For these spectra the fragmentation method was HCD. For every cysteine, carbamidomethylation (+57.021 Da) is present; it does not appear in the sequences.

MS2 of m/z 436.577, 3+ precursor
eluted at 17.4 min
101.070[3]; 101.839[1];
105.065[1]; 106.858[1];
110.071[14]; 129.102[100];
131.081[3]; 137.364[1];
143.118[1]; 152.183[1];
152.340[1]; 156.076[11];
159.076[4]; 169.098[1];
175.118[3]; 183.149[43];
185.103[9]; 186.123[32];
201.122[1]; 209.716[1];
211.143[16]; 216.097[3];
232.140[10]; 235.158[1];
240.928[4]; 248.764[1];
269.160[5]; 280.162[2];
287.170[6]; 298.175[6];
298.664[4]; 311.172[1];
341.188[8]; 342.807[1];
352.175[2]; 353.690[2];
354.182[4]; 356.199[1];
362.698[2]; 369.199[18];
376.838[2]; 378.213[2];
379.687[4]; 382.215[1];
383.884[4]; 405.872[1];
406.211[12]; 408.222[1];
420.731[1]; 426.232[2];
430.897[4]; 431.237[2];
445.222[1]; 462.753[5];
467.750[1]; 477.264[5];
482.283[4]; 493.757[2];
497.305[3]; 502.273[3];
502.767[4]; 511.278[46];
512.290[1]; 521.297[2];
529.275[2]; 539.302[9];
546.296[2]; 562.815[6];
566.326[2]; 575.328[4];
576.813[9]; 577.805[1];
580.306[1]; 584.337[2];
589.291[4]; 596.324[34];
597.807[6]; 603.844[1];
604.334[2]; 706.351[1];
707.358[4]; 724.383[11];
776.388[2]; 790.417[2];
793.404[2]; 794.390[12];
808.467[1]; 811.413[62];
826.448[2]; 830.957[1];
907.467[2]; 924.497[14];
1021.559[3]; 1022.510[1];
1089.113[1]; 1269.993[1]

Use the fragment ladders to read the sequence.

The precursor appears at m/z 436.577 with charge 3+; its neutral mass is 1306.709 Da.

y ions in order from the C-terminus, measured from water plus a proton (19.018):
y1 175.118: +156.100 = R
y2 232.140: +57.022 = G
y3 369.199: +137.059 = H
y4 482.283: +113.084 = L/I
y5 539.302: +57.019 = G
y6 596.324: +57.022 = G
y7 724.383: +128.059 = Q
y8 811.413: +87.030 = S
y9 924.497: +113.084 = L/I
y10 1021.559: +97.062 = P
Gap from the last y ion to MH+: 286.16 = a gap, not read here

b series (read from the N-terminus; start 1.007, a proton):
b2 159.076: +158.069 = a gap that may be A + S, or G + T (this step gives no order)
b3 287.170: +128.094 = K
b5 497.305: +210.135 = a gap that may be L/I + P (this step gives no order)
b6 584.337: +87.032 = S

So far the sequence reads (158.069 Da)KPLSQGGLHGR, with masses in place of the unread parts. I and L are not distinguished.

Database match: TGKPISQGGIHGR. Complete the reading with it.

TG accounts for the 158.069 gap (calc. 158.069).
The peptide's calculated mass is 1306.711 Da.

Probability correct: 99%
Fragment assignments: Imm-Q = 101.070 | Imm-H = 110.071 | a2 = 131.081 | b2 = 159.076 | y1 = 175.118 | PI-CO internal = 183.149 | y3^2 = 185.103 | GK internal = 186.123 | IS internal = 201.122 | PI internal = 211.143 | SQ internal = 216.097 | y2 = 232.140 | b3-H2O = 269.160 | b3 = 287.170 | PIS internal = 298.175 | y6^2 = 298.664 | y10^3 = 341.188 | y3-NH3 = 352.175 | y7-NH3^2 = 354.182 | y7^2 = 362.698 | y3 = 369.199 | y11^3 = 383.884 | y8^2 = 406.211 | PISQ internal = 426.232 | precursor-NH3^3 = 430.897 | y9^2 = 462.753 | y4 = 482.283 | b5 = 497.305 | y10-H2O^2 = 502.273 | y10-NH3^2 = 502.767 | y10^2 = 511.278 | y5 = 539.302 | b6-H2O = 566.326 | y11^2 = 575.328 | b6 = 584.337 | y6 = 596.324 | y7-NH3 = 707.358 | y7 = 724.383 | y8-H2O = 793.404 | y8-NH3 = 794.390 | y8 = 811.413 | y9-NH3 = 907.467 | y9 = 924.497 | y10 = 1021.559